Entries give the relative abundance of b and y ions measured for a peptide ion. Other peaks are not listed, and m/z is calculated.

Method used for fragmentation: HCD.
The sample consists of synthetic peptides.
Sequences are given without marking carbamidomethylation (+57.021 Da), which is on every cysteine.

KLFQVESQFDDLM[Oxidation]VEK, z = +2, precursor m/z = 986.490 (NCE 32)
147.113	67	y1
242.186	43	b2
276.155	45	y2
375.224	100	y3
517.313	29	b4
522.259	67	y4
554.295	4	b9^2
611.809	4	b10^2
616.382	78	b5
635.343	69	y5
669.322	43	b11^2
725.864	14	b12^2
745.424	63	b6
750.370	47	y6
799.382	8	b13^2
832.456	24	b7
865.397	41	y7
922.443	2	y15^2
960.515	45	b8
1012.466	43	y8
1107.583	22	b9
1140.524	20	y9
1222.610	24	b10
1227.556	67	y10
1337.637	76	b11
1356.599	76	y11
1450.721	29	b12
1455.667	45	y12
1583.726	14	y13
1597.757	12	b13
1696.825	6	b14
1730.794	18	y14
1843.878	4	y15

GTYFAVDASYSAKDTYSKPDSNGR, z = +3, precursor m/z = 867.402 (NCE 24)
512.246	12	y9^2
540.245	25	b5
639.314	12	b6
645.295	25	y6
844.897	25	y15^2
888.413	25	y16^2
923.932	38	y17^2
981.445	100	y18^2
1030.980	88	y19^2
1066.498	88	y20^2
1140.032	38	y21^2

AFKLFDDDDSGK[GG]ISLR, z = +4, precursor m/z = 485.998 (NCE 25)
175.119	16	y1
219.113	18	b2
288.203	14	y2
304.184	4	b5^2
347.208	4	b3
361.697	11	b6^2
365.732	16	y5^2
375.235	100	y3
394.243	18	y6^2
419.211	4	b7^2
437.759	34	y7^2
460.292	17	b4
488.319	92	y4
495.272	19	y8^2
534.238	10	b9^2
552.786	16	y9^2
574.960	66	y14^3
607.360	19	b5
610.299	24	y10^2
623.983	81	y15^3
667.813	27	y11^2
722.387	8	b6
727.333	16	b12^2
730.457	7	y5
741.347	21	y12^2
787.478	14	y6
797.889	25	y13^2
874.510	7	y7
952.441	7	b8

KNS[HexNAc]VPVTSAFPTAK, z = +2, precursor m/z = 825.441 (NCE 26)
147.113	3	y1
218.150	4	y2
243.145	6	b2
416.250	22	y4
509.782	2	y10^2
563.319	5	y5
632.325	6	b4
704.372	8	y12^2
721.388	3	y7
822.436	8	y8
921.504	1	y9
1018.557	100	y10
1117.625	6	y11
1234.631	3	b10
1407.737	1	y12
1521.780	5	y13

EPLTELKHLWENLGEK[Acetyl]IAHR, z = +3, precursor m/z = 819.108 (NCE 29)
175.119	18	y1
227.103	6	b2
312.178	14	y2
383.215	22	y3
426.738	13	y7^2
483.280	8	y8^2
496.299	12	y4
540.301	9	y9^2
604.823	2	y10^2
624.343	2	b10^2
666.405	15	y5
688.864	3	b11^2
697.862	14	y11^2
745.886	4	b12^2
754.404	11	y12^2
795.447	17	y6
802.428	5	b13^2
822.934	22	y13^2
852.469	100	y7
886.981	18	y14^2
943.523	19	y15^2
965.553	18	y8
1008.045	15	y16^2
1058.568	30	y17^2
1061.599	3	b9
1079.596	26	y9
1115.111	16	y18^2
1208.638	19	y10
1247.678	2	b10
1394.718	8	y11

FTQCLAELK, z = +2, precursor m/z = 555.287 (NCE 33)
147.113	26	y1
249.123	30	b2
260.197	48	y2
377.182	2	b3
389.239	15	y3
431.229	10	y7^2
460.277	44	y4
481.752	9	y8^2
537.213	1	b4
573.361	37	y5
733.391	100	y6
861.450	73	y7
962.498	41	y8

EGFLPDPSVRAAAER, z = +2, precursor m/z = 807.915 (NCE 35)
175.119	9	y1
187.071	4	b2
334.140	8	b3
478.767	100	y9^2
517.273	2	y5
584.807	2	y11^2
743.394	2	y14^2
956.527	2	y9

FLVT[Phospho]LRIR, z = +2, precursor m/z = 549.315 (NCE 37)
175.119	73	y1
261.160	100	b2
279.198	35	y4^2
288.203	23	y2
419.239	11	y6^2
444.304	13	y3
557.388	22	y4

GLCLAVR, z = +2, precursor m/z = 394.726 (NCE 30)
171.113	12	b2
175.119	17	y1
274.187	8	y2
309.673	10	y5^2
331.143	9	b3
345.224	46	y3
444.228	1	b4
458.309	50	y4
618.339	100	y5

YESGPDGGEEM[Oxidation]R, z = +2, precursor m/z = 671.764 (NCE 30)
175.119	5	y1
293.113	82	b2
322.154	7	y2
380.145	19	b3
437.167	6	b4
451.197	11	y3
453.685	100	y8^2
482.195	40	y9^2
525.711	59	y10^2
580.240	8	y4
590.233	5	y11^2
637.261	23	y5
649.246	4	b6
694.282	53	y6
809.309	19	y7
906.362	53	y8
963.384	38	y9
1050.416	95	y10
1179.458	4	y11

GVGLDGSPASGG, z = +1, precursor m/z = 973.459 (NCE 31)
157.097	5	b2
214.119	13	b3
220.093	3	y3
327.203	4	b4
388.183	35	y5
442.230	9	b5
475.215	96	y6
499.251	5	b6
532.236	100	y7
647.263	18	y8
754.373	20	b9
760.347	5	y9
817.369	17	y10

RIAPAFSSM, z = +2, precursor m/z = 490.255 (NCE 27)
150.058	65	y1
219.645	2	b4^2
237.090	77	y2
255.163	1	b5^2
270.192	2	b2
324.122	13	y3
328.698	6	b6^2
341.230	24	b3
372.214	7	b7^2
438.282	2	b4
471.191	3	y4
509.319	79	b5
639.281	8	y6
656.388	100	b6
743.420	85	b7
830.452	53	b8

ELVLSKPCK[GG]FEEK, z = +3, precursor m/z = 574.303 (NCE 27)
147.113	4	y1
243.134	13	b2
276.155	5	y2
342.202	3	b3
526.247	17	y7^2
552.266	3	y4
590.295	18	y8^2
633.811	71	y9^2
690.353	100	y10^2
739.887	57	y11^2
794.404	1	y5
796.429	2	y12^2
954.435	1	y6
1051.488	27	y7
1266.615	2	y9

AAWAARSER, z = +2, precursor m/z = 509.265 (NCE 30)
143.081	14	b2
175.119	100	y1
329.161	21	b3
391.194	13	y3
400.198	5	b4
438.228	28	y7^2
473.746	13	y8^2
618.332	35	y5
627.336	6	b6
689.369	18	y6
843.411	52	b8